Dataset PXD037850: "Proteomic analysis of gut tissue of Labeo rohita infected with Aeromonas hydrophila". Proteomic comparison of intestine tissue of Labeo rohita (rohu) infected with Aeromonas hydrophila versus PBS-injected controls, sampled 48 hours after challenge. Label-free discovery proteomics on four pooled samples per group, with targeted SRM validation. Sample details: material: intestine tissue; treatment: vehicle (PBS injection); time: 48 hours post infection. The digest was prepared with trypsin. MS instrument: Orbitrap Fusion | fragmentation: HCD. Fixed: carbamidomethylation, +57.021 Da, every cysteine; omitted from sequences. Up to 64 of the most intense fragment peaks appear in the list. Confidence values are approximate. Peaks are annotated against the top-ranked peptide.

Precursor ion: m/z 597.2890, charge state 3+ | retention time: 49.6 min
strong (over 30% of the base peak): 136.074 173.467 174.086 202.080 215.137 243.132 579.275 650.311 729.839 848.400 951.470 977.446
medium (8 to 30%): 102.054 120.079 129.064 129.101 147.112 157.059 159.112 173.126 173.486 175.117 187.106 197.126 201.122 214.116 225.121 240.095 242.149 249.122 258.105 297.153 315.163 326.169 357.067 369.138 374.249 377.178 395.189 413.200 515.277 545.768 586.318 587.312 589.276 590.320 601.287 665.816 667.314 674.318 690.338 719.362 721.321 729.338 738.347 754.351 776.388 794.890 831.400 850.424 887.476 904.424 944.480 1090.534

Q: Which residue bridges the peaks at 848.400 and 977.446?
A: A difference of 129.046 is observed; it matches glutamate (E), residue mass 129.043.

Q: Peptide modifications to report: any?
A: No, none.

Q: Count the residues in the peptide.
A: 15 residues in total.

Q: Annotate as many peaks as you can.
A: immonium E (102.054), a2 (174.086), y1 (175.117), b2 (202.080), b3-H2O (297.153), b3 (315.163), y3 (374.249), y9²⁺ (545.768), y5 (590.320), y10-NH3²⁺ (601.287), y11²⁺ (674.318), y6 (719.362), y12-H2O²⁺ (729.338), y12-NH3²⁺ (729.839), y12²⁺ (738.347), y13²⁺ (794.890), y7 (848.400), y8 (977.446), y9 (1090.534)

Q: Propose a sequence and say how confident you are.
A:
* NSLQEQLEEESEAKR: 99%
Apparently also in the isolation window: EITSLAPSTM(+15.99)K, charge 2, m/z 597.31; its peaks: y1 (147.112), b2 (243.132), y5 (579.275), y6 (650.311), y8 (850.424), y9 (951.470)